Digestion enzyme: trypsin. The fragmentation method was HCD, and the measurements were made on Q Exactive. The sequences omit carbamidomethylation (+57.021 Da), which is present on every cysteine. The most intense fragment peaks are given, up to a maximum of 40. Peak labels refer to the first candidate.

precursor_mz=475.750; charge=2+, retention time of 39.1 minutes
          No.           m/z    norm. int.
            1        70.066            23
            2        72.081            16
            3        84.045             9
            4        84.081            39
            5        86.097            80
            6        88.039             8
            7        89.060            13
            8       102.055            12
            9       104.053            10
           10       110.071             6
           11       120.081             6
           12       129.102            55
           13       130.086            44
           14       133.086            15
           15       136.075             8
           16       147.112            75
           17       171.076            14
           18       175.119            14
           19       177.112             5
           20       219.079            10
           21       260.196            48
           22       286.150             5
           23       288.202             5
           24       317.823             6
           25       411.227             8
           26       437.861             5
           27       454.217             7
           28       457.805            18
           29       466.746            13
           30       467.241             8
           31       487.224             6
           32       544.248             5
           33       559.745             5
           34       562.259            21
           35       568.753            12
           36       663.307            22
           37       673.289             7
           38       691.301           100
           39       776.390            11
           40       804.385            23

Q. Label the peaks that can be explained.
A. 147.112 -> y1 | 260.196 -> y2 | 411.227 -> y6++ | 286.150 -> b2 | 562.259 -> b4 | 691.301 -> b5 | 804.385 -> b6 | 129.102 -> y1-H2O | 130.086 -> y1-NH3 | 544.248 -> b4-H2O | 673.289 -> b5-H2O | 102.055 -> a1 | 663.307 -> a5 | 776.390 -> a6 | 466.746 -> parent-H2O++ | 84.045 -> immonium E-H2O | 84.081 -> immonium K-NH3 | 86.097 -> immonium L/I | 120.081 -> immonium F

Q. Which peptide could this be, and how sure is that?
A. ERFEEIK (prob. 99%)

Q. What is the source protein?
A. Calcium-dependent secretion activator 1 (Cadps, Q80TJ1), residues 779 to 785; the same sequence is also encoded elsewhere (other genes: 1).